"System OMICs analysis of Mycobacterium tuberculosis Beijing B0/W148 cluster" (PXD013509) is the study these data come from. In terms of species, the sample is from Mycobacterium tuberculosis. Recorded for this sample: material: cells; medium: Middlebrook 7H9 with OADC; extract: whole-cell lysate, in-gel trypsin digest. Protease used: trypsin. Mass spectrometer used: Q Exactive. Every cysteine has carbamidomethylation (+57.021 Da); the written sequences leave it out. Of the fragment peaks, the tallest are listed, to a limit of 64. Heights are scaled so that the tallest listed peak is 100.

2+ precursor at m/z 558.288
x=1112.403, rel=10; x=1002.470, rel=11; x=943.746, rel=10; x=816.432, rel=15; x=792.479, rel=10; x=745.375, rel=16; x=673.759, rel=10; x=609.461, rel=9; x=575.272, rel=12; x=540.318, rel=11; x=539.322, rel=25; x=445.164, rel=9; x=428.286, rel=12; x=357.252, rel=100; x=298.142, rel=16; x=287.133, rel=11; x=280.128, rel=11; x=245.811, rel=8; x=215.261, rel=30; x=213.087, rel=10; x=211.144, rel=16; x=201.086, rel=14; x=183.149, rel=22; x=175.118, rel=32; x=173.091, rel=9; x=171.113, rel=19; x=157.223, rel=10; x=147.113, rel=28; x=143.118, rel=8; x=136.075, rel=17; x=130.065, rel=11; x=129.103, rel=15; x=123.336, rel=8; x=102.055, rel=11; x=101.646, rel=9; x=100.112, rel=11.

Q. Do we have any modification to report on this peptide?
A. No.

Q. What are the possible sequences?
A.
1. LGEAGLDDVAR | 99%

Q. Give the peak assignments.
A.
imm E 102.055
a2 143.118
b2 171.113
y1 175.118
y5 575.272
y7 745.375
y8 816.432
y10 1002.470

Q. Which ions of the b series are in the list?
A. b2.